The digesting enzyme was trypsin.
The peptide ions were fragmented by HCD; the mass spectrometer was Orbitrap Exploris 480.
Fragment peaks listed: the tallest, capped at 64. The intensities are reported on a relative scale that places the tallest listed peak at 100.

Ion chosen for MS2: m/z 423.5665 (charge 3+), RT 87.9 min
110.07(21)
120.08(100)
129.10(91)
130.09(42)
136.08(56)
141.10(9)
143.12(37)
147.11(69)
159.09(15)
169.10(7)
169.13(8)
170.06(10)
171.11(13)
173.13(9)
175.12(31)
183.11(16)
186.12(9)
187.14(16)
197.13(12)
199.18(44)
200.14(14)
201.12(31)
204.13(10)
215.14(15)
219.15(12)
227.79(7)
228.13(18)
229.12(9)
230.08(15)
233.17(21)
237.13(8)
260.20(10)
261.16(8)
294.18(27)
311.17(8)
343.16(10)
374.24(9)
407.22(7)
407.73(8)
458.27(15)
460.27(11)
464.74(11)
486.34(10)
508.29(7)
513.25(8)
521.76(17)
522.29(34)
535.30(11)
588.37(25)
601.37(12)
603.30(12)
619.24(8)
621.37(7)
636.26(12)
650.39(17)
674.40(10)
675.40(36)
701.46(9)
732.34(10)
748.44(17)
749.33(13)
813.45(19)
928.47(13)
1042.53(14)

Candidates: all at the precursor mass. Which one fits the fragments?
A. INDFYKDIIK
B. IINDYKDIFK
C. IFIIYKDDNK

Best fit: B

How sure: 0.99
Peak labels:
m/z 147.11: y1+
m/z 294.18: y2+
m/z 204.13: y3++
m/z 522.29: y4+
m/z 650.39: y5+
m/z 813.45: y6+
m/z 407.22: y6++
m/z 928.47: y7+
m/z 464.74: y7++
m/z 1042.53: y8+
m/z 521.76: y8++
m/z 129.10: y1-H2O+
m/z 130.09: y1-NH3+
m/z 513.25: y8-NH3++
m/z 199.18: a2+
m/z 343.16: internal IND
m/z 120.08: imm(F)
m/z 136.08: imm(Y)